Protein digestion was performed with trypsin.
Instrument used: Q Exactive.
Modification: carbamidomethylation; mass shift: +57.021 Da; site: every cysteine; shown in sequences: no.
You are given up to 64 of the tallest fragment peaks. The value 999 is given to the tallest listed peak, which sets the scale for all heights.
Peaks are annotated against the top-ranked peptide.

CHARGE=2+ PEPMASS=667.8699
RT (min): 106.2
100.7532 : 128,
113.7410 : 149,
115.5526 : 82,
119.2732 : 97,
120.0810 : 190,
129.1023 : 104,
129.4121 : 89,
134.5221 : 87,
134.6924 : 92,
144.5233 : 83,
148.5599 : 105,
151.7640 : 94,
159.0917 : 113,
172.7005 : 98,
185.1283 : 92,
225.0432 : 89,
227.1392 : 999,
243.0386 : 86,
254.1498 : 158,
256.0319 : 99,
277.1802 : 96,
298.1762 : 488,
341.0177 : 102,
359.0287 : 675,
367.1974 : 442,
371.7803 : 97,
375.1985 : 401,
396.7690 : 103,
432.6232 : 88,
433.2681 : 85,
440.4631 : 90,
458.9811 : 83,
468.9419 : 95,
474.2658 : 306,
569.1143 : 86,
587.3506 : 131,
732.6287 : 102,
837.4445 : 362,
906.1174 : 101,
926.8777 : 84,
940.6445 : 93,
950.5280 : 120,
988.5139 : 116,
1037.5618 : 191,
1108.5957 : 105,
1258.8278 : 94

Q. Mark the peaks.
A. 375.1985 is y4, 474.2658 is y5, 587.3506 is y6, 837.4445 is y8, 950.5280 is y9, 1037.5618 is y10, 1108.5957 is y11, 227.1392 is b2, 298.1762 is b3, 129.1023 is y1-H2O, 367.1974 is b4-H2O, 185.1283 is int(LA)

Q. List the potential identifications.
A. [+42.0106]-ALASLSYLVNGGK
P(correct): 99%
Not ruled out: n/a

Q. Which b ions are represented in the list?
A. b2 and b3.